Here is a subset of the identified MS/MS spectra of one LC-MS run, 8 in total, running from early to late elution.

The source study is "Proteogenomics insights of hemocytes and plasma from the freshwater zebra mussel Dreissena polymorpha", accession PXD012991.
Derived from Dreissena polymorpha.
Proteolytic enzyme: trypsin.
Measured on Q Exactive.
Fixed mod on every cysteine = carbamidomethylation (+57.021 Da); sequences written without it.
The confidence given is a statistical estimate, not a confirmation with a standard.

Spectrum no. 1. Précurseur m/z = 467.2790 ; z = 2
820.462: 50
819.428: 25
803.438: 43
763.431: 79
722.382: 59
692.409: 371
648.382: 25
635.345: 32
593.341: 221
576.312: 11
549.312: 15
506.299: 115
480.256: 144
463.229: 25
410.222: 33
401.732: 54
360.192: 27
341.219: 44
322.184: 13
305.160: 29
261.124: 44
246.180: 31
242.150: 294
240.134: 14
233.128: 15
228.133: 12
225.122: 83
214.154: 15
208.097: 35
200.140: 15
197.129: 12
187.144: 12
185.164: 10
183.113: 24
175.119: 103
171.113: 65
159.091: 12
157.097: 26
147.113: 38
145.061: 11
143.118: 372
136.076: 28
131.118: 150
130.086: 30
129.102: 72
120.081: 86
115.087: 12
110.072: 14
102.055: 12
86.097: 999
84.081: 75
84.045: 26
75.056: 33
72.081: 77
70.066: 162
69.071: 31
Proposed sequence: IQVIGTFR
Estimated confidence: high
Precursor error: -1.0 ppm
Bonds covered: 6 of 7
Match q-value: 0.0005
Assignments: 72.081 is immonium V, 84.045 is immonium Q-NH3, 86.097 is immonium L/I, 120.081 is immonium F, 143.118 is IG-CO internal, 171.113 is IG internal, 175.119 is y1, 200.140 is QV-CO internal, 214.154 is a2, 225.122 is b2-NH3, 228.133 is QV internal, 242.150 is b2, 305.160 is y2-NH3, 322.184 is y2, 341.219 is b3, 401.732 is y7-H2O 2+, 463.229 is y4-NH3, 480.256 is y4, 576.312 is y5-NH3, 593.341 is y5, 692.409 is y6, 803.438 is y7-NH3, 820.462 is y7

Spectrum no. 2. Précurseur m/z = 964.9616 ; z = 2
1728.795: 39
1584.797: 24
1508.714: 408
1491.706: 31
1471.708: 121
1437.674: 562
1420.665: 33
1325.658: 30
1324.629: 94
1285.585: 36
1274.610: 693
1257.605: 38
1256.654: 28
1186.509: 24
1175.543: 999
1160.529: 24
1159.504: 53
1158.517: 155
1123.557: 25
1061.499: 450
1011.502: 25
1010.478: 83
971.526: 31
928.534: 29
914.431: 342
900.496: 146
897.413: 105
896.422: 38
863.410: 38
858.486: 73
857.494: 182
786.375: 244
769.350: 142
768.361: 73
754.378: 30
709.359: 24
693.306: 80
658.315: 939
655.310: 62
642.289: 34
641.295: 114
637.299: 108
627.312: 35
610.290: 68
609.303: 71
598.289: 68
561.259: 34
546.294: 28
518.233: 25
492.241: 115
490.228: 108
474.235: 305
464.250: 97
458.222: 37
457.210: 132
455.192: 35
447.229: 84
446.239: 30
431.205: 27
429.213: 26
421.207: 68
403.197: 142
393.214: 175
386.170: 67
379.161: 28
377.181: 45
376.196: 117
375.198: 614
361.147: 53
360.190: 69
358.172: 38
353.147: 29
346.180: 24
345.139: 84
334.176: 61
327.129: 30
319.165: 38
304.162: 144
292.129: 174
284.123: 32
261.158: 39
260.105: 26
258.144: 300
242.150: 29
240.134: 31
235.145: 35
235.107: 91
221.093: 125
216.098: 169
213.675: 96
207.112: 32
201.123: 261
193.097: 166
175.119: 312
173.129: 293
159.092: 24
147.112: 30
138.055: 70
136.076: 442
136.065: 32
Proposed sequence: NTEIFSNLFGIHHDER
Estimated confidence: fairly high
Precursor error: -4.7 ppm
Bonds covered: 10 of 15
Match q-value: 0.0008
Assignments: 175.119 is y1, 216.098 is b2, 304.162 is y2, 327.129 is b3-H2O, 345.139 is b3, 458.222 is b4, 693.306 is y5, 863.410 is y7, 1010.478 is y8, 1123.557 is b10, 1324.629 is y11, 1471.708 is y12, 1584.797 is y13

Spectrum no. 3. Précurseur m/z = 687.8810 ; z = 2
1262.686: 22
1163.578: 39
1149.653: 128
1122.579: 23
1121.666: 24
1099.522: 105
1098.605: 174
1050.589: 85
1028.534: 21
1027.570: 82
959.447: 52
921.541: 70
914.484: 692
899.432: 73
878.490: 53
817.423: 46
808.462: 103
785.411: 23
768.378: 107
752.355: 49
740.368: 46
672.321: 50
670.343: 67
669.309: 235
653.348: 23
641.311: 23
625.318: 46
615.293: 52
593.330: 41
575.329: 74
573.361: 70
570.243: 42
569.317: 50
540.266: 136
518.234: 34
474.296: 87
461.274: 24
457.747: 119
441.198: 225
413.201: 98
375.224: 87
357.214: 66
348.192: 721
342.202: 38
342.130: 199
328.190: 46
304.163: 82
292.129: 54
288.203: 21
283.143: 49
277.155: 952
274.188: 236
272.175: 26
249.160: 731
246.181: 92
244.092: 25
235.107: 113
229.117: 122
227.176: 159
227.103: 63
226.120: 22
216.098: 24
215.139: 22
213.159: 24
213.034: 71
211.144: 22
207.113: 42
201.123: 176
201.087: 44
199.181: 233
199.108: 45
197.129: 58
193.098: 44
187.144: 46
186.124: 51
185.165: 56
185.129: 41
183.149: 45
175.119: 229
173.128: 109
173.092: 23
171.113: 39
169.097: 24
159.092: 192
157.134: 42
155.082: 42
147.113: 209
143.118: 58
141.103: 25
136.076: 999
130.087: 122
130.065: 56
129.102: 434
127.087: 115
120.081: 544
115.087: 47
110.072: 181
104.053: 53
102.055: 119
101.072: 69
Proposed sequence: IYALPEDVVEVK
Estimated confidence: high
Precursor error: +2.3 ppm
Bonds covered: 9 of 11
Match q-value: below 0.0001
Assignments: 102.055 is immonium E, 129.102 is y1-H2O, 130.087 is y1-NH3, 136.076 is immonium Y, 147.113 is y1, 157.134 is AL-CO internal, 183.149 is LP-CO internal, 185.129 is AL internal, 199.108 is PE-CO internal, 201.123 is VE-CO internal, 207.113 is YA-CO internal, 211.144 is LP internal, 227.103 is PE internal, 229.117 is VE internal, 235.107 is YA internal, 246.181 is y2, 249.160 is a2, 277.155 is b2, 328.190 is VVE internal, 342.130 is PED internal, 348.192 is b3, 357.214 is y3-H2O, 375.224 is y3, 441.198 is PEDV internal, 457.747 is y8 2+, 461.274 is b4, 474.296 is y4, 540.266 is PEDVV internal, 573.361 is y5, 669.309 is PEDVVE internal, 817.423 is y7, 914.484 is y8, 1027.570 is y9, 1098.605 is y10

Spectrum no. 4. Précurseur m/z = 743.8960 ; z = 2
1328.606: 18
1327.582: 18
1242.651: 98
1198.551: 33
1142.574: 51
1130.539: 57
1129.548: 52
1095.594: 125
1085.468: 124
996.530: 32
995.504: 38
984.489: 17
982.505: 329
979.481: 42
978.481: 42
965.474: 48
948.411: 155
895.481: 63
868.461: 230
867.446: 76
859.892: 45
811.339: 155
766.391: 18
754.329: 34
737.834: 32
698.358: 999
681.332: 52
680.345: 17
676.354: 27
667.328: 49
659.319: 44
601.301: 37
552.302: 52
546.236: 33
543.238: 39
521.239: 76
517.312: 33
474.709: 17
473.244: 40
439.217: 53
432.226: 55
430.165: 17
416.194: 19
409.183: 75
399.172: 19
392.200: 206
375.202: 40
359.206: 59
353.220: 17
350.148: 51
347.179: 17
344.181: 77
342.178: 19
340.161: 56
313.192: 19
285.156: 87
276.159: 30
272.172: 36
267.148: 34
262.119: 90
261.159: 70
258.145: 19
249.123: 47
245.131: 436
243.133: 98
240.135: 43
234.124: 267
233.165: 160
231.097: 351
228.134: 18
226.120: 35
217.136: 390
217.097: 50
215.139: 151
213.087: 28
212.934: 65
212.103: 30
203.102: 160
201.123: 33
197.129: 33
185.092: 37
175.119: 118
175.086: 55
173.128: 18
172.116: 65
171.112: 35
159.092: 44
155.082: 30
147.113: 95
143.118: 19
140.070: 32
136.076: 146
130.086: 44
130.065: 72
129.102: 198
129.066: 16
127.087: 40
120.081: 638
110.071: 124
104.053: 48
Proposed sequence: MIFINGIPGANPSR
Estimated confidence: high
Precursor error: +0.8 ppm
Bonds covered: 10 of 13
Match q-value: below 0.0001
Assignments: 104.053 is immonium M, 120.081 is immonium F, 127.087 is PG-CO internal, 129.066 is GA internal, 143.118 is GI-CO internal, 155.082 is PG internal, 171.112 is GI internal, 175.119 is y1, 185.092 is PS internal, 212.103 is NP internal, 217.136 is a2, 226.120 is PGA internal, 228.134 is IN internal, 233.165 is IF-CO internal, 245.131 is b2, 261.159 is IF internal, 285.156 is ING internal, 340.161 is PGAN internal, 342.178 is y3-NH3, 359.206 is y3, 375.202 is FIN internal, 392.200 is b3, 432.226 is FING internal, 473.244 is y4, 601.301 is y6, 659.319 is b6-NH3, 676.354 is b6, 680.345 is y7-H2O, 681.332 is y7-NH3, 698.358 is y7, 868.461 is y9, 965.474 is y10-NH3, 982.505 is y10, 996.530 is b10-H2O, 1095.594 is y11, 1242.651 is y12
Probable co-eluting peptide: TELFQTVDLYEK (2+, m/z 743.38): 147.113 is y1, 231.097 is b2, 344.181 is b3, 439.217 is y3, 552.302 is y4, 667.328 is y5, 867.446 is y7, 995.504 is y8, 1142.574 is y9

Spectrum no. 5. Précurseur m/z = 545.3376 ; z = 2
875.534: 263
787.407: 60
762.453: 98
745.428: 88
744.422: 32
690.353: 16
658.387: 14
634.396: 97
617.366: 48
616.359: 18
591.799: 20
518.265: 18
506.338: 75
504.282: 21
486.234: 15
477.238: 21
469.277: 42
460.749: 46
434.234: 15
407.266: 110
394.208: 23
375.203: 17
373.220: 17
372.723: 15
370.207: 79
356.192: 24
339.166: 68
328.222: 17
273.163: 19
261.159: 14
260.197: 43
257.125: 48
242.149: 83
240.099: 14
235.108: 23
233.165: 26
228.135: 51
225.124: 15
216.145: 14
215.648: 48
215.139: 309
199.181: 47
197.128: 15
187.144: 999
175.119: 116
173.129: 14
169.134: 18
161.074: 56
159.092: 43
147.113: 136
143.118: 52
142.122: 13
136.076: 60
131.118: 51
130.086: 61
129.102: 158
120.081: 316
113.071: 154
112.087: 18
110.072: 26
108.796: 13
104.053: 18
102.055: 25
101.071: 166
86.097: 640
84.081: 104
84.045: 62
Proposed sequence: TLLQQVFLK
Estimated confidence: high
Precursor error: +1.2 ppm
Bonds covered: 7 of 8
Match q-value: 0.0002
Assignments: 84.045 is immonium Q-NH3, 84.081 is immonium K-NH3, 86.097 is immonium L/I, 101.071 is immonium Q, 120.081 is immonium F, 129.102 is y1-H2O, 130.086 is y1-NH3, 147.113 is y1, 187.144 is a2, 197.128 is b2-H2O, 215.139 is b2, 216.145 is b2 isotope, 228.135 is QV internal, 233.165 is FL-CO internal, 242.149 is LQ internal, 257.125 is QQ internal, 260.197 is y2, 261.159 is FL internal, 328.222 is b3, 356.192 is QQV internal, 370.207 is LQQ internal, 373.220 is y6-NH3 2+, 375.203 is QVF internal, 407.266 is y3, 469.277 is LQQV internal, 506.338 is y4, 617.366 is y5-NH3, 634.396 is y5, 745.428 is y6-NH3, 762.453 is y6, 875.534 is y7

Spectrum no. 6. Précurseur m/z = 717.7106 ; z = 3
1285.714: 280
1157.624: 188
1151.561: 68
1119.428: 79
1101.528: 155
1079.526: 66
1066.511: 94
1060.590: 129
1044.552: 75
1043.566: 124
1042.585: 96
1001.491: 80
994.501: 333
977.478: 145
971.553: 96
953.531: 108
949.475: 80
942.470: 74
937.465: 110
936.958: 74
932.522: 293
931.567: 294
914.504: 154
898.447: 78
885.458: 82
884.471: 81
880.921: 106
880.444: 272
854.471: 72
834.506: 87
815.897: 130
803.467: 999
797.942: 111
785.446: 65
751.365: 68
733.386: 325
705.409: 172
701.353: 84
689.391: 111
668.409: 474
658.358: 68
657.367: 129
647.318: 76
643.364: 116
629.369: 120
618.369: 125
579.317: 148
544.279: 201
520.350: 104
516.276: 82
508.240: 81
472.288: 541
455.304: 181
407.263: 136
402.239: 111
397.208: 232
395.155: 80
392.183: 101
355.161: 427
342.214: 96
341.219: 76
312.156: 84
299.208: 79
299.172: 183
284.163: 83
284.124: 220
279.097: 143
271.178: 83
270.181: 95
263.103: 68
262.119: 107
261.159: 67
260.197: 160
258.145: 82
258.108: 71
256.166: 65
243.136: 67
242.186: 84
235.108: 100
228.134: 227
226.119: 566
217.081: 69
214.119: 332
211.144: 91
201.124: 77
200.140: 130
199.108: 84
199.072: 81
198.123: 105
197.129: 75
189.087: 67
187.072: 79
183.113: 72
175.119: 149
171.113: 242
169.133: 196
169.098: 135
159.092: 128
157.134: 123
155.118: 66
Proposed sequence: KAAALYDFNPQEPGELFLK
Estimated confidence: high
Precursor error: +2.4 ppm
Bonds covered: 13 of 18
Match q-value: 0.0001
Assignments: 183.113 is b2-NH3, 200.140 is b2, 214.119 is AAA internal, 242.186 is y2-H2O, 256.166 is AAL internal, 260.197 is y2, 271.178 is b3, 284.124 is EPG internal, 342.214 is b4, 355.161 is PQE internal, 392.183 is LYD internal, 397.208 is PGEL internal, 402.239 is y7 2+, 407.263 is y3, 455.304 is b5, 520.350 is y4, 544.279 is PGELF internal, 579.317 is y10 2+, 618.369 is b6, 657.367 is PGELFL internal, 689.391 is y6-NH3, 701.353 is y12-NH3 2+, 733.386 is b7, 785.446 is y7-H2O, 803.467 is y7, 880.444 is b8, 914.504 is y8-H2O, 932.522 is y8, 937.465 is b17-H2O 2+, 977.478 is b9-NH3, 994.501 is b9, 1157.624 is y10

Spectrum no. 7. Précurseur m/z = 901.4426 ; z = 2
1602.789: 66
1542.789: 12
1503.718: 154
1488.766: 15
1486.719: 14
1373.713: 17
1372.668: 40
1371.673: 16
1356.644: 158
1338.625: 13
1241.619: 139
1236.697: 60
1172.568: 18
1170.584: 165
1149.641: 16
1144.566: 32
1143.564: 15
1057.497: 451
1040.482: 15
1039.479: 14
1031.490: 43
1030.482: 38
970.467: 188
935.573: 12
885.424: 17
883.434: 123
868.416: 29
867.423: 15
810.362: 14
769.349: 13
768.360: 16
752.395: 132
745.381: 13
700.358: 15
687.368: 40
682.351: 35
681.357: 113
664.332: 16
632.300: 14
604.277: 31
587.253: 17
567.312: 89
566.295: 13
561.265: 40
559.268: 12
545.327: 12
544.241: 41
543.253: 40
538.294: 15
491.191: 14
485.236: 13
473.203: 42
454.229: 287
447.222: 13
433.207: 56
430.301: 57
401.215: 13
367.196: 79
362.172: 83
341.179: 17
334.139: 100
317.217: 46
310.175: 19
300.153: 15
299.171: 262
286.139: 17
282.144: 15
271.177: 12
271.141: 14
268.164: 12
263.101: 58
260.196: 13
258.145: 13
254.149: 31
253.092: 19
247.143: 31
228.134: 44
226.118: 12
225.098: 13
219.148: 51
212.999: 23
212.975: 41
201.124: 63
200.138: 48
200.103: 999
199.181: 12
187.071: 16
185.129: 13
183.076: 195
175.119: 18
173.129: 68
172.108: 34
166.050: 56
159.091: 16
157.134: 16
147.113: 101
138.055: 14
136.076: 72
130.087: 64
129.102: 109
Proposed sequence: AQVFDALSSMANISGYK
Estimated confidence: high
Precursor error: -0.5 ppm
Bonds covered: 15 of 16
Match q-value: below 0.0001
Assignments: 129.102 is y1-H2O, 130.087 is y1-NH3, 136.076 is immonium Y, 147.113 is y1, 157.134 is AL-CO internal, 172.108 is a2, 173.129 is LS-CO internal, 183.076 is b2-NH3, 185.129 is AL internal, 187.071 is DA internal, 200.103 is b2, 200.138 is QV-CO internal, 201.124 is LS internal, 219.148 is VF-CO internal, 228.134 is QV internal, 247.143 is VF internal, 258.145 is ISG internal, 263.101 is FD internal, 271.177 is a3, 282.144 is b3-NH3, 299.171 is b3, 300.153 is DAL internal, 310.175 is y2, 334.139 is FDA internal, 362.172 is VFD internal, 367.196 is y3, 433.207 is VFDA internal, 447.222 is FDAL internal, 454.229 is y4, 543.253 is b5-H2O, 544.241 is b5-NH3, 561.265 is b5, 567.312 is y5, 632.300 is b6, 664.332 is y6-NH3, 681.357 is y6, 745.381 is b7, 752.395 is y7, 883.434 is y8, 970.467 is y9, 1039.479 is y10-H2O, 1040.482 is y10-NH3, 1057.497 is y10, 1170.584 is y11, 1241.619 is y12, 1338.625 is y13-H2O, 1356.644 is y13, 1503.718 is y14, 1602.789 is y15

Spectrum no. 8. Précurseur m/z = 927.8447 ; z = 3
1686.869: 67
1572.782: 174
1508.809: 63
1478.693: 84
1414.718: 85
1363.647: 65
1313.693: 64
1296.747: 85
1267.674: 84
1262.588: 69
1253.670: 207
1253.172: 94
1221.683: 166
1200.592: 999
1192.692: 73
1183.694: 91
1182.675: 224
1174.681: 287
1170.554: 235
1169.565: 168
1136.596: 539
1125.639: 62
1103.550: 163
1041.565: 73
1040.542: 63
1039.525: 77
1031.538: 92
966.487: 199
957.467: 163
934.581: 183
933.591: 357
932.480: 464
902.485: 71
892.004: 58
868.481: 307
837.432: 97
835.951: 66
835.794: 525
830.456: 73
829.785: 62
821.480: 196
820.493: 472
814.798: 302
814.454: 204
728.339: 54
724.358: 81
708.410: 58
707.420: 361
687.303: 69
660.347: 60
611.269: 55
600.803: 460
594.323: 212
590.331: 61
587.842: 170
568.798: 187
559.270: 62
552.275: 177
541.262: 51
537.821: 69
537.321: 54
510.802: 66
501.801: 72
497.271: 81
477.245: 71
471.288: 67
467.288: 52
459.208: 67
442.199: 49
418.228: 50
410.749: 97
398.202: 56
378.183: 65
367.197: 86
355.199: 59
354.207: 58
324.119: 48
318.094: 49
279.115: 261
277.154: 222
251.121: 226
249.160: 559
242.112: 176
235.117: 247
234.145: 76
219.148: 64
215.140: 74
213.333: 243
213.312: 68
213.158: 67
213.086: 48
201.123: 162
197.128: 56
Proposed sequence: YLPPATQVILISATLPHEILEM(+15.99)TSK
Estimated confidence: high
Precursor error: +3.2 ppm
Bonds covered: 12 of 24
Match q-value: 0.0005
Assignments: 234.145 is y2, 249.160 is a2, 277.154 is b2, 367.197 is PPAT internal, 398.202 is PATQ internal, 418.228 is y4-CH4SO, 477.245 is LPHE internal, 497.271 is PATQV internal, 552.275 is y9 2+, 568.798 is y10-CH4SO 2+, 590.331 is PHEIL internal, 594.323 is PPATQV internal, 600.803 is y10 2+, 611.269 is y5, 724.358 is y6, 835.794 is y23 3+, 837.432 is y7, 902.485 is y8-CH4SO, 966.487 is y8, 1103.550 is y9, 1136.596 is y10-CH4SO, 1192.692 is b11-NH3, 1200.592 is y10, 1253.172 is y23 2+, 1253.670 is y23 2+ isotope, 1296.747 is b12, 1313.693 is y11, 1414.718 is y12, 1572.782 is y14